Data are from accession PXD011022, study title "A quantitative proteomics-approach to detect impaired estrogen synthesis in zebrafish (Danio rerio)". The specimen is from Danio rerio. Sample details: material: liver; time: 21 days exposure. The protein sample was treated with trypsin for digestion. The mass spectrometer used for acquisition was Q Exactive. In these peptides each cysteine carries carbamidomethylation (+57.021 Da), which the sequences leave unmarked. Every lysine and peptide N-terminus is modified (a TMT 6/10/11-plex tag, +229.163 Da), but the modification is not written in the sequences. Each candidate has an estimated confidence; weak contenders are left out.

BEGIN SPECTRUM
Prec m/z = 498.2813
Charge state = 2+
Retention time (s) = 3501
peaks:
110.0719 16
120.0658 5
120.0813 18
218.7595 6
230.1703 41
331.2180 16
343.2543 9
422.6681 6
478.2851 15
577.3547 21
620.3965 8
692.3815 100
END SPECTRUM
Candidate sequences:
1) TFVDALT [very strong, 98%]
Modifications: only the fixed ones; Theoretical neutral mass: 994.5538 Da; Intensity explained: 83%; Bonds covered: 5 of 6; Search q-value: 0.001; Taxon: Danio rerio; Observed mass: 994.548 Da; Cleavage: one end was not made by the enzyme
Annotation:
y1 120.0658
imm. F 120.0813
cleaved tag 230.1703
b1 331.2180
b2 478.2851
b3 577.3547
b4 692.3815